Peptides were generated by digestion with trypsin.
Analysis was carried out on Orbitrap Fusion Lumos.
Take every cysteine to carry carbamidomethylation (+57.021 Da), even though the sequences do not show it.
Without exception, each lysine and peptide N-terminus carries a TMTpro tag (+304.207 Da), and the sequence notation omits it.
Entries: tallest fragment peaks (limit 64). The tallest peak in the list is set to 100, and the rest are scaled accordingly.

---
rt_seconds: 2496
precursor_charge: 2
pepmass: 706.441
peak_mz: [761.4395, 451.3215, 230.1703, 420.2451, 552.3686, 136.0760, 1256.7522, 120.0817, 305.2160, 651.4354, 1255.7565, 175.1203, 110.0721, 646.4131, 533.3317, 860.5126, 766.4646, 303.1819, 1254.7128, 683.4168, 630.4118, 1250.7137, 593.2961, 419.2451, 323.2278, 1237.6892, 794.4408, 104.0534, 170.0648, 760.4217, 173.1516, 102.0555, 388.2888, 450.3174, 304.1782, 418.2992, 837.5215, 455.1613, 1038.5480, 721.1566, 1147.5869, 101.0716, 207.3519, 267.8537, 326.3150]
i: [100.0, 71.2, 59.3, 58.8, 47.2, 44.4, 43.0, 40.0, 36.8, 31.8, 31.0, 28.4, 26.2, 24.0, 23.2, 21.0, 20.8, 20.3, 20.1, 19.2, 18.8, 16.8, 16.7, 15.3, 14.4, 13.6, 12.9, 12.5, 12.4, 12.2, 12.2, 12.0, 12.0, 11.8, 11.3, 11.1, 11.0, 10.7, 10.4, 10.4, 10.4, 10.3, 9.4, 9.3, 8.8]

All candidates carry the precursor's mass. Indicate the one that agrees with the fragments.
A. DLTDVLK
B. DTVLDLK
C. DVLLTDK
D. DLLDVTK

Choose D, DLLDVTK.

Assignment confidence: secure, 99%
What each peak is: 451.3215 = y1, 552.3686 = y2, 651.4354 = y3, 766.4646 = y4, 420.2451 = b1, 533.3317 = b2, 646.4131 = b3, 761.4395 = b4, 860.5126 = b5, 305.2160 = intact tag